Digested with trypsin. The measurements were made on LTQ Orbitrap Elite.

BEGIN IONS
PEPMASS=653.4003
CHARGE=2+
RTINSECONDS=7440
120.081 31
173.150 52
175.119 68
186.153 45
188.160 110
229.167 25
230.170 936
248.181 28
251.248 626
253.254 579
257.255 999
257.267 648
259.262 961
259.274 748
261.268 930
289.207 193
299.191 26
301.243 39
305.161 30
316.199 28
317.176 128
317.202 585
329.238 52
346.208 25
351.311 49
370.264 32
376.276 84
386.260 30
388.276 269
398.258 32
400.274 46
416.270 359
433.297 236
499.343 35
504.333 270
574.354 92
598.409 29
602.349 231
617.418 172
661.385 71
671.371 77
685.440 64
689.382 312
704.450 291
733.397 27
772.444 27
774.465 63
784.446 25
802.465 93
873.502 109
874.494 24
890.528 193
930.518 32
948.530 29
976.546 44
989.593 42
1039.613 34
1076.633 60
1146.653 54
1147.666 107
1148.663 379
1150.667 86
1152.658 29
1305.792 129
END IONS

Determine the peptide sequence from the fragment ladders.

For precursor m/z 653.4003 and charge 2+: neutral mass 1304.786 Da.

y series, reading in from the C-terminus, initial value water plus a proton (19.018):
y1 376.276: +357.258 = K(+229.16)
y2 433.297: +57.021 = G
y3 504.333: +71.036 = A
y4 617.418: +113.085 = L/I
y5 704.450: +87.032 = S
y6 890.528: +186.078 = W
y7 989.593: +99.065 = V
Between the last y ion and the whole peptide (MH+): 316.20 = S with the terminal +229.16

Beginning at a proton (1.007), read the b ions from the N-terminus:
b1 317.202: +316.195 = S with the terminal +229.16
b2 416.270: +99.068 = V
b3 602.349: +186.079 = W
b4 689.382: +87.033 = S
b5 802.465: +113.083 = L/I
b6 873.502: +71.037 = A
b7 930.518: +57.016 = G
Step from the last b ion to MH+ less water: 357.26 = K(+229.16)

The peptide in the match is [TMT6plex]-SVWSLAGK[TMT6plex], at 1304.786 Da by calculation. Telling L from I takes more than these masses.

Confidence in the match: 0.99
Matched peaks:
376.276,y1
433.297,y2
504.333,y3
617.418,y4
704.450,y5
890.528,y6
989.593,y7
317.202,b1
416.270,b2
602.349,b3
689.382,b4
802.465,b5
873.502,b6
930.518,b7
398.258,b2-H2O
671.371,b4-H2O
289.207,a1
388.276,a2
574.354,a3
661.385,a4
774.465,a5
1305.792,p
230.170,intact tag